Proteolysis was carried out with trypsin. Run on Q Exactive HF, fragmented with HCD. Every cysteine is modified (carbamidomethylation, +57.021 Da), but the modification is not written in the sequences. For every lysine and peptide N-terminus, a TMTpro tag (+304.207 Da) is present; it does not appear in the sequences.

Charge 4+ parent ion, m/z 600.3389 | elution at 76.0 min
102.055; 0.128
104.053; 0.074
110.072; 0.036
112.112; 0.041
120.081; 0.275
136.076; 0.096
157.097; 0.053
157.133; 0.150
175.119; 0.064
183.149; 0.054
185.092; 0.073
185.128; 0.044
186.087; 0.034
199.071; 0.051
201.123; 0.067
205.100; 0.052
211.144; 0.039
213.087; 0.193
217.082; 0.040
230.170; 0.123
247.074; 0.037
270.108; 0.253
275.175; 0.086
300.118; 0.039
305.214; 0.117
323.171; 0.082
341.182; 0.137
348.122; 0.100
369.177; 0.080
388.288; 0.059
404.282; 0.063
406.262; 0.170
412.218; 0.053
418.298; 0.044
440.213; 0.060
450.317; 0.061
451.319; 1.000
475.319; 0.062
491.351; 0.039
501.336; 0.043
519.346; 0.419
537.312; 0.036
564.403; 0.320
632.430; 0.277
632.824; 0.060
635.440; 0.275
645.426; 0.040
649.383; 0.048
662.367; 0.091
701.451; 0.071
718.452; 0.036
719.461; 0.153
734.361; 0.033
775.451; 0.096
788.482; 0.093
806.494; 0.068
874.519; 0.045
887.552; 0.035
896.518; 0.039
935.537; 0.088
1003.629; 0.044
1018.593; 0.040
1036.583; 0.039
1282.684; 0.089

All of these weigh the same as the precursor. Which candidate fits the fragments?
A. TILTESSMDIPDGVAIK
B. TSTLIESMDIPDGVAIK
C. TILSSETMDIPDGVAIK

Result: C, TILSSETMDIPDGVAIK. Matched b and y ions by option: 8 for A, 6 for B and 10 for C.

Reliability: secure, 99%
Ion assignments: 102.055: immonium E; 104.053: immonium M; 157.097: GV internal; 157.133: AI-CO internal; 183.149: IP-CO internal; 185.092: PD-CO internal; 185.128: AI internal; 199.071: SE-H2O internal; 201.123: LS internal; 211.144: IP internal; 213.087: PD internal; 217.082: SE internal; 247.074: MD internal; 270.108: PDG internal; 305.214: cleaved tag; 348.122: TMD internal; 369.177: PDGV internal; 406.262: b1; 440.213: PDGVA internal; 451.319: y1; 491.351: a2; 501.336: b2-H2O; 519.346: b2; 564.403: y2; 632.430: b3; 635.440: y3; 701.451: b4-H2O; 719.461: b4; 788.482: b5-H2O; 806.494: b5; 935.537: b6; 1036.583: b7